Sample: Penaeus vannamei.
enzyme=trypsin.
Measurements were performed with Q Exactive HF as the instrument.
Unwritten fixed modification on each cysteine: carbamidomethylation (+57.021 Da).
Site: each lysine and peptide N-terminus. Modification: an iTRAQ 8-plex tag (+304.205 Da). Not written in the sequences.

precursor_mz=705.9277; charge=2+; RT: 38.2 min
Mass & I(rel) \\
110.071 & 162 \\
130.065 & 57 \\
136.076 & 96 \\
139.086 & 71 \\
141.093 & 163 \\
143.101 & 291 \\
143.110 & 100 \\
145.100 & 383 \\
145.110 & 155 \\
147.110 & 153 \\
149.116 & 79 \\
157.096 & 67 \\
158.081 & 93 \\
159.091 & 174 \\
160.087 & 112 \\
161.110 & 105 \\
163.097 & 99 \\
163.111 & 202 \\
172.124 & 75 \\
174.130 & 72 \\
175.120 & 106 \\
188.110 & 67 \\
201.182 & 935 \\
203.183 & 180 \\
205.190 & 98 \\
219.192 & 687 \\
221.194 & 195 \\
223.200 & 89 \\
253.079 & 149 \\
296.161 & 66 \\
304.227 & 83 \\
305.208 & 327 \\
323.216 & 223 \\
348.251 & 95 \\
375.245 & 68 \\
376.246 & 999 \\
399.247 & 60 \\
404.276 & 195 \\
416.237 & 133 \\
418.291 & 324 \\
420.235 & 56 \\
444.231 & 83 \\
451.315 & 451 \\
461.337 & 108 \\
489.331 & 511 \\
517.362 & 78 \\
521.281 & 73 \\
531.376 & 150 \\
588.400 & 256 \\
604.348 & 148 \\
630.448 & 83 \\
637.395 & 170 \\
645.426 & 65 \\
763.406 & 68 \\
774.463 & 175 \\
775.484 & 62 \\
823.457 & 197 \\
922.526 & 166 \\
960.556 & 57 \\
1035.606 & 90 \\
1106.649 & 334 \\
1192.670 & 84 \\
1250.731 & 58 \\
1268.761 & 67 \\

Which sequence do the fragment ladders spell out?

The precursor m/z of 705.9277 at charge 2+ translates to a neutral mass of 1409.841 Da.

y ladder, starting at 19.018 for water plus a proton, read from the C-terminus:
y1 451.315: +432.297 = K(+304.21)
y2 637.395: +186.080 = W
y? 823.457: +186.062 = a gap consistent with W, or A + D, or E + G
y? 922.526: +99.069 = V
y? 1035.606: +113.080 = L/I
Step from the last y ion to MH+: 375.24 = A with the terminal +304.21

b ladder as read from the N-terminus, with a proton (1.007) as the base:
b1 376.246: +375.239 = A with the terminal +304.21
b2 489.331: +113.085 = L/I
b3 588.400: +99.069 = V
b4 645.426: +57.026 = G
b5 774.463: +129.037 = E
b6 960.556: +186.093 = W
MH+ less water exceeds the last b ion by 432.28, corresponding to K(+304.21)

Sequence matched: AIVGEWK (theoretical mass 1409.849 Da). The steps do not tell L from I, so the letters chosen there are not shown by the ladders.

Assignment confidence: 0.98
Identified fragments: 159.091 is W immonium | 348.251 is a1 | 376.246 is b1 | 451.315 is y1 | 461.337 is a2 | 489.331 is b2 | 588.400 is b3 | 637.395 is y2 | 645.426 is b4 | 774.463 is b5 | 823.457 is y4 | 922.526 is y5 | 960.556 is b6 | 1035.606 is y6